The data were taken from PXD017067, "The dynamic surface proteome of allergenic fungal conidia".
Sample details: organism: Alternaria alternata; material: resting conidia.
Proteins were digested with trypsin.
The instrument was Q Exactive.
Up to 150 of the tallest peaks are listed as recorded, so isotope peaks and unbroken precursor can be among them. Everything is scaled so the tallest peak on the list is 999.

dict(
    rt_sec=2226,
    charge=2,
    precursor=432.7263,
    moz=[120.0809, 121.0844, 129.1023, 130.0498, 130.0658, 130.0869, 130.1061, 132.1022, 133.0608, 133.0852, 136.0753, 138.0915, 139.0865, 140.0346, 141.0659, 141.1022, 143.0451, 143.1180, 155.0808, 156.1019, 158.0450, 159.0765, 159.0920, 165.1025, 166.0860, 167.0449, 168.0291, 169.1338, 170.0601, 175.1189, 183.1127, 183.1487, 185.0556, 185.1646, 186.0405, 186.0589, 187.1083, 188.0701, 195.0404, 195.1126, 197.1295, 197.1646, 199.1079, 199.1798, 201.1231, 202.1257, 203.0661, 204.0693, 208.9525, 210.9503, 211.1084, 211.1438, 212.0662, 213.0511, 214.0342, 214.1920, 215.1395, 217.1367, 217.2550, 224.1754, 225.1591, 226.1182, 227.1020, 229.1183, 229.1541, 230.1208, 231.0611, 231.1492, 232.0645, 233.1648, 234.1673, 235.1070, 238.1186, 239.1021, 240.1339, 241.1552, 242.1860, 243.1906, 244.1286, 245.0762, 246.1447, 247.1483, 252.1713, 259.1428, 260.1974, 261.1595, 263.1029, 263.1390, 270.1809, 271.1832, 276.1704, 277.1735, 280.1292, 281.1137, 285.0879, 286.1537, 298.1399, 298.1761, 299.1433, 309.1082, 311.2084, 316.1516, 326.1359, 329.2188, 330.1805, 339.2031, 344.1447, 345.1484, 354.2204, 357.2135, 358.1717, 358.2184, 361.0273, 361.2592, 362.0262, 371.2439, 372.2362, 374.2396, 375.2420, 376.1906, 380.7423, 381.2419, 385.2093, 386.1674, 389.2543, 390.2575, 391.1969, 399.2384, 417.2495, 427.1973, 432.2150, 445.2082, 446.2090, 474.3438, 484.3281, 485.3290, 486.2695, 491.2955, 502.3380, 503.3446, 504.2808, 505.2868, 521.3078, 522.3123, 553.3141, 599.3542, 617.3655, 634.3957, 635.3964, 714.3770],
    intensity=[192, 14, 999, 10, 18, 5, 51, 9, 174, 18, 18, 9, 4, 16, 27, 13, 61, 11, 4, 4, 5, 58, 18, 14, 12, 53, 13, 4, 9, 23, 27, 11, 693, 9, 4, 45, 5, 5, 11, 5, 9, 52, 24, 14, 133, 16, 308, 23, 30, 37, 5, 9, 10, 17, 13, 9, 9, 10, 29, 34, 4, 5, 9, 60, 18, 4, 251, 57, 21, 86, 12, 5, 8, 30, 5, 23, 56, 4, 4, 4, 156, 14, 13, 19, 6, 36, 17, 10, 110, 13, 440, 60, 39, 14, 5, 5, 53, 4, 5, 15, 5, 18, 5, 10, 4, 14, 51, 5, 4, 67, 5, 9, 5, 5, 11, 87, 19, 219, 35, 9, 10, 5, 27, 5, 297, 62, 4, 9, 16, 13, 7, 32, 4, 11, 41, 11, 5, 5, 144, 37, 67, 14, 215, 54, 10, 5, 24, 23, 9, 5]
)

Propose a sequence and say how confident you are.
DDLFKIN
Probability correct: 98%

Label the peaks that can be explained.
imm. F = 120.0809, imm. F+i = 121.0844, y1 = 133.0608, a2 = 203.0661, a2+i = 204.0693, b2-H2O = 213.0511, y2-NH3 = 229.1183, y2-NH3+i = 230.1208, b2 = 231.0611, b2+i = 232.0645, y2 = 246.1447, y2+i = 247.1483, y4^2 = 261.1595, a3 = 316.1516, b3-H2O = 326.1359, b3 = 344.1447, b3+i = 345.1484, y3-NH3 = 357.2135, y3-NH3+i = 358.2184, y3 = 374.2396, y3+i = 375.2420, LFK internal = 389.2543, LFK internal+i = 390.2575, LFKI internal = 502.3380, LFKI internal+i = 503.3446, y4-NH3 = 504.2808, y4-NH3+i = 505.2868, y4 = 521.3078, y4+i = 522.3123, y5-NH3 = 617.3655, y5 = 634.3957, y5+i = 635.3964, b6-H2O = 714.3770

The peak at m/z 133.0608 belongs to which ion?
m/z 133.0608 is identified as y1, representing the last residue (N), charge 1+.